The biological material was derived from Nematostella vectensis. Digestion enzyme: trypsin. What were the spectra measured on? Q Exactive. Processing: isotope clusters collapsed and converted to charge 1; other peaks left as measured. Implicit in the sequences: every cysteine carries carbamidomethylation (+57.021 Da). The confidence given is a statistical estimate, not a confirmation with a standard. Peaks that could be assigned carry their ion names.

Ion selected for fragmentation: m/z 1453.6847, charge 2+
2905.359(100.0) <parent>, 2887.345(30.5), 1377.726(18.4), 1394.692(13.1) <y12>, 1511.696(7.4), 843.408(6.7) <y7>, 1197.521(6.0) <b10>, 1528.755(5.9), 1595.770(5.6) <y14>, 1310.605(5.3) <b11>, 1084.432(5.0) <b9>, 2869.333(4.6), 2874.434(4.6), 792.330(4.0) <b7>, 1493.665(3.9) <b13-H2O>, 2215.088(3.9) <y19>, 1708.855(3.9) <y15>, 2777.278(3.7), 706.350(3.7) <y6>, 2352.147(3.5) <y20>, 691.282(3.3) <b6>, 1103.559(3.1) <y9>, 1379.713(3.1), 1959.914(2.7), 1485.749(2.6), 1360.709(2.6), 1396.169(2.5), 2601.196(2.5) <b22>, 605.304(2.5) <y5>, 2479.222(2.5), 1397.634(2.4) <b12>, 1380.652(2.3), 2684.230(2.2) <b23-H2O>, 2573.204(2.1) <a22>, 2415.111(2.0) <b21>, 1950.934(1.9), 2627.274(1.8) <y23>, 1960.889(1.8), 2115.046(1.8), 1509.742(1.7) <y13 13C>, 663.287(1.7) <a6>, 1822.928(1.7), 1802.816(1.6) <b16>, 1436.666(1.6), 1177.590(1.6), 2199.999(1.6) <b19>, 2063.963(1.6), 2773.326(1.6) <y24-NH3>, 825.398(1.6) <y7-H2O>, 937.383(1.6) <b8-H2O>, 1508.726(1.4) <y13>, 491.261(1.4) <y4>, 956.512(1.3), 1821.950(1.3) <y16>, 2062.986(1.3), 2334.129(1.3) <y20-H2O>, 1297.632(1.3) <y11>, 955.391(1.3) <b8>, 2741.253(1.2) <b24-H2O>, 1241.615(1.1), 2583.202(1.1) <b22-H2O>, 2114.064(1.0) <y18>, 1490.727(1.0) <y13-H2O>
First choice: DYFGAHTYELLSNPGHFIHTNWTGK picked at isotope +1
Confidence in the match: 90%
Modifications: none
Molecular formula: C135H185N35O38
Share of listed intensity explained: 66%
Stretches of unproven order: D1-Y2, F3-A5, G15-H16, F17-I18, T23-K25